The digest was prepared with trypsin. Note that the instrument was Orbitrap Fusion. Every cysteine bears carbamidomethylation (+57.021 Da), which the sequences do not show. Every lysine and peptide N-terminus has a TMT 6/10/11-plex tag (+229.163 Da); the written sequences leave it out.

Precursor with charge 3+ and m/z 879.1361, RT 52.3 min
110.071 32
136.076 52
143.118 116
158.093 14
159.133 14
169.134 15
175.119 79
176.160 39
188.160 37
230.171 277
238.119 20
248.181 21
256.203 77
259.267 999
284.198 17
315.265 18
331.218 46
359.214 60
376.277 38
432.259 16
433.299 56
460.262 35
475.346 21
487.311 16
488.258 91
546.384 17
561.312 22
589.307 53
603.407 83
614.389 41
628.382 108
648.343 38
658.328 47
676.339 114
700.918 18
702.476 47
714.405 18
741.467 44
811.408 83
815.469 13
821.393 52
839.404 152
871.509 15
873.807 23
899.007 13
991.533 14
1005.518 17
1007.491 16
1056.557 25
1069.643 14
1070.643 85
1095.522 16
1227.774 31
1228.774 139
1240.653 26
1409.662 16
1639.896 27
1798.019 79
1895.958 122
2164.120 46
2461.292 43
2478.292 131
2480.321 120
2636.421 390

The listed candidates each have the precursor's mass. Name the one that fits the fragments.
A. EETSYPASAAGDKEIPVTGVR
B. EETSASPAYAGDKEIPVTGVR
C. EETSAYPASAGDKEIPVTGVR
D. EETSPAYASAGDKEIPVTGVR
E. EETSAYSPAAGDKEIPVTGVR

A.

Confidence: near certain, 99%
Peaks accounted for:
* 175.119 = y1
* 432.259 = y4
* 628.382 = y6
* 741.467 = y7
* 1227.774 = y9
* 614.389 = y9^2
* 899.007 = y16^2
* 359.214 = b1
* 488.258 = b2
* 589.307 = b3
* 676.339 = b4
* 839.404 = b5
* 1007.491 = b7
* 2461.292 = b20
* 158.093 = y1-NH3
* 658.328 = b4-H2O
* 821.393 = b5-H2O
* 331.218 = a1
* 460.262 = a2
* 561.312 = a3
* 648.343 = a4
* 811.408 = a5
* 136.076 = imm Y
* 230.171 = intact tag